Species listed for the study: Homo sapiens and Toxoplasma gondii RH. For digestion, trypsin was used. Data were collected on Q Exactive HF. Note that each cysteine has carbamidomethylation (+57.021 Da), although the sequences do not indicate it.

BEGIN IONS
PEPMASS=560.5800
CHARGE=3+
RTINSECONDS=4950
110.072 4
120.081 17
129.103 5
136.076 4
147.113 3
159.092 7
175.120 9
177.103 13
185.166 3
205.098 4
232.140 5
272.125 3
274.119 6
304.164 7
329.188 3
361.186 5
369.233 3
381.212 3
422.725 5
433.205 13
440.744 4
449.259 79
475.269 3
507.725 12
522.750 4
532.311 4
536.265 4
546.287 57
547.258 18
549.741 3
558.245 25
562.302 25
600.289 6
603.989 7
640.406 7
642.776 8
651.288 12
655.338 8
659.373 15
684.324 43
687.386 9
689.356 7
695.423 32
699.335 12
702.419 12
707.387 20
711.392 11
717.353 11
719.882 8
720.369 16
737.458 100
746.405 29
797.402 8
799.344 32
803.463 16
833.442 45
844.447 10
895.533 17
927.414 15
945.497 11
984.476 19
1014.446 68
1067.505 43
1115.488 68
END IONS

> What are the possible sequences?
GFSSWTSQDHWEGR - 99%

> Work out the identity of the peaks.
y1 +R at 175.120, y2 +G at 232.140, y3 +E at 361.186, y4 +W at 547.258, y5 +H at 684.324, y6 +D at 799.344, y7 +Q at 927.414, y8 +S at 1014.446, y8++ at 507.725, y9 +T at 1115.488, y9++ at 558.245, y10++ +W at 651.288, b2 +GF at 205.098, y9-NH3++ at 549.741, y10-NH3++ at 642.776, b3-H2O at 274.119, a2 at 177.103, Imm-H at 110.072, Imm-F at 120.081, Imm-W at 159.092

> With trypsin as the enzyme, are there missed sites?
Zero.

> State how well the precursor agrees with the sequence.
The calculated value is m/z 560.5781, and the resulting error is +3.4 ppm.

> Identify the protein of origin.
RNA recognition motif-containing protein (BN1205_084640, B9PTB9, Toxoplasma gondii), residues 61 to 74.